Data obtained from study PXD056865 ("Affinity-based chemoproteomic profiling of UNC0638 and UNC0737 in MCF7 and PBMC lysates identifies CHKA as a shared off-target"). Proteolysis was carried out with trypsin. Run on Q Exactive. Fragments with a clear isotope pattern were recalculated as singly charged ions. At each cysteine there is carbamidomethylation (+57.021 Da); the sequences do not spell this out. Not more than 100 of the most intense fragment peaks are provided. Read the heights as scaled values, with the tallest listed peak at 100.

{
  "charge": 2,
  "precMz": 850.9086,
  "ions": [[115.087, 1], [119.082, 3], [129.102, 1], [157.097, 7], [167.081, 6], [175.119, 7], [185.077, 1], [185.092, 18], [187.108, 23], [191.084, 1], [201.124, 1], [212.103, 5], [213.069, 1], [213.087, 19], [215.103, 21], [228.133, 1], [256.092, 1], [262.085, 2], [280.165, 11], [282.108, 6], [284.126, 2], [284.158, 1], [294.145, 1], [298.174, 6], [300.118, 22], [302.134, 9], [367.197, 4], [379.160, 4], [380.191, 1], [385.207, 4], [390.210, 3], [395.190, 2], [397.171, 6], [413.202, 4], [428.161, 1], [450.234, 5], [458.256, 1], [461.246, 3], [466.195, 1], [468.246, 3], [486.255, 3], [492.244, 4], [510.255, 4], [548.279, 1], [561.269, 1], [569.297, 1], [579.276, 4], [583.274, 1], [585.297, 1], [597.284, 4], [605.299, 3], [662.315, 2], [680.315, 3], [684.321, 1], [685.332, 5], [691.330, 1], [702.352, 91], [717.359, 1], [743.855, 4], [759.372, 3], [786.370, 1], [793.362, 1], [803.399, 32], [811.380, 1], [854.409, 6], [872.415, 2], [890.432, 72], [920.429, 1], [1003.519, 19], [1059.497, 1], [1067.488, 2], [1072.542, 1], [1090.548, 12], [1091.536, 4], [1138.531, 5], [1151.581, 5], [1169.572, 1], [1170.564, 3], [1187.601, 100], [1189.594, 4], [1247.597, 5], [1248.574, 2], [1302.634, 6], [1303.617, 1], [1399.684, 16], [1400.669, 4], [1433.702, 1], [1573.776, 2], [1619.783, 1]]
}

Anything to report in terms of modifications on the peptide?
The answer is no.

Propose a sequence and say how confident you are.
1) DVSPDPSLSTPGSAGSAR (0.99)

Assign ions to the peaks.
157.097 [internal SP-CO]; 167.081 [internal SP-H2O]; 175.119 [y1]; 185.092 [internal SP]; 187.108 [a2]; 201.124 [internal SL]; 213.087 [internal PD]; 215.103 [b2]; 280.165 [internal PSL-H2O]; 282.108 [internal SPD-H2O]; 284.126 [b3-H2O]; 284.158 [internal VSP]; 298.174 [internal PSL]; 300.118 [internal SPD]; 302.134 [b3]; 385.207 [internal PSLS]; 390.210 [y4]; 397.171 [internal SPDP]; 413.202 [internal DPSL]; 461.246 [y5]; 486.255 [internal PSLST]; 510.255 [internal PDPSL]; 548.279 [y6]; 585.297 [y13-H2O++]; 597.284 [internal PDPSLS]; 605.299 [y7]; 685.332 [y8-NH3]; 702.352 [y8]; 743.855 [y16++]; 786.370 [y9-NH3]; 803.399 [y9]; 811.380 [b8]; 872.415 [y10-H2O]; 890.432 [y10]; 1003.519 [y11]; 1072.542 [y12-H2O]; 1090.548 [y12]; 1170.564 [y13-NH3]; 1187.601 [y13]; 1302.634 [y14]; 1399.684 [y15]

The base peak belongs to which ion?
The annotation at m/z 1187.601 is y13, which stands for the last 13 residues (PSLSTPGSAGSAR), charge 1+.

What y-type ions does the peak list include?
y1, y4, y5, y6, y7, y8, y9, y10, y11, y12, y13, y14, y15 and y16.